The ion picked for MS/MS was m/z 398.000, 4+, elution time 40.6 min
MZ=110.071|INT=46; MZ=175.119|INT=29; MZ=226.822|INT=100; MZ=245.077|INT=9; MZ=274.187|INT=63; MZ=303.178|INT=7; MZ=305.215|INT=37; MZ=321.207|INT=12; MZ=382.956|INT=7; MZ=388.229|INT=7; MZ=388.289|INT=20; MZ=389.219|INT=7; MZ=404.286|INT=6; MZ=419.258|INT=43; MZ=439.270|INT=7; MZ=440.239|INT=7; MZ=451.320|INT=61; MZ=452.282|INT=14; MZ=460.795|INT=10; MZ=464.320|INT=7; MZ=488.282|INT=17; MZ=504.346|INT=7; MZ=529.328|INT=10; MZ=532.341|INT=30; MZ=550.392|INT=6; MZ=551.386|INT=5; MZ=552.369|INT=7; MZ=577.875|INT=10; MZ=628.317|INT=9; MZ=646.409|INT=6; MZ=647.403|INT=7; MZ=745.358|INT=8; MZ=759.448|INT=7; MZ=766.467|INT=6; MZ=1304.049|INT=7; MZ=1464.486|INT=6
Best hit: [+304.2071]-NLHK[+304.2071]VDVR
Posterior probability: 0.99
Explained intensity: 49%
Neutral mass: 1587.971 Da
Order not fixed by the main ion series: V5-D6
Fragment annotation:
MZ=110.071|INT=46 imm(H); MZ=175.119|INT=29 y(1); MZ=226.822|INT=100 unassigned; MZ=245.077|INT=9 unassigned; MZ=274.187|INT=63 y(2); MZ=303.178|INT=7 unassigned; MZ=305.215|INT=37 intact tag; MZ=321.207|INT=12 unassigned; MZ=382.956|INT=7 unassigned; MZ=388.229|INT=7 unassigned; MZ=388.289|INT=20 unassigned; MZ=389.219|INT=7 unassigned; MZ=404.286|INT=6 unassigned; MZ=419.258|INT=43 b(1); MZ=439.270|INT=7 b(6)^3; MZ=440.239|INT=7 unassigned; MZ=451.320|INT=61 unassigned; MZ=452.282|INT=14 y(5)-NH3^2; MZ=460.795|INT=10 y(5)^2; MZ=464.320|INT=7 unassigned; MZ=488.282|INT=17 y(4); MZ=504.346|INT=7 a(2); MZ=529.328|INT=10 y(6)^2; MZ=532.341|INT=30 b(2); MZ=550.392|INT=6 unassigned; MZ=551.386|INT=5 unassigned; MZ=552.369|INT=7 unassigned; MZ=577.875|INT=10 unassigned; MZ=628.317|INT=9 unassigned; MZ=646.409|INT=6 unassigned; MZ=647.403|INT=7 internal K[+304.2071]VD; MZ=745.358|INT=8 unassigned; MZ=759.448|INT=7 unassigned; MZ=766.467|INT=6 unassigned; MZ=1304.049|INT=7 unassigned; MZ=1464.486|INT=6 unassigned

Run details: Digestion was done with trypsin. The instrument was Orbitrap Fusion Lumos.